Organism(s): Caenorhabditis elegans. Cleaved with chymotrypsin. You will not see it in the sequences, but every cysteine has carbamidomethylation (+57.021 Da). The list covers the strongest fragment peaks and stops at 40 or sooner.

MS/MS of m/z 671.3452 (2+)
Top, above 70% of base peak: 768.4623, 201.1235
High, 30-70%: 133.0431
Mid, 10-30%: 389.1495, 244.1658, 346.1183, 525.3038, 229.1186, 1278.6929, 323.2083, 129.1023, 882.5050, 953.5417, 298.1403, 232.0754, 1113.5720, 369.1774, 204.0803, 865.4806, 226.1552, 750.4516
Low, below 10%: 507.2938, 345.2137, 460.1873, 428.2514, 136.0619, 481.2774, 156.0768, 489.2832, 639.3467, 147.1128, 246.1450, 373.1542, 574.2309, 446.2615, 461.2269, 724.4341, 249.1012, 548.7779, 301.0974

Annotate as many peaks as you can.
y7 = 768.46, a2 = 201.12, imm(C(cam)) = 133.04, b3 = 389.15, y2 = 244.17, int(CAN) = 346.12, int(PPKTT) = 525.30, b2 = 229.12, int(PPK) = 323.21, y1-H2O = 129.10, y8 = 882.51, y9 = 953.54, int(CA) = 232.08, y10 = 1113.57, int(CA-CO) = 204.08, y8-NH3 = 865.48, y2-H2O = 226.16, y7-H2O = 750.45, y3 = 345.21, b4 = 460.19, y4-H2O = 428.25, y1 = 147.11, b5 = 574.23, y4 = 446.26, y10-NH3 2+ = 548.78

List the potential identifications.
DICANPPKTTPK (prob. 99%)

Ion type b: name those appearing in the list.
b2, b3, b4 and b5.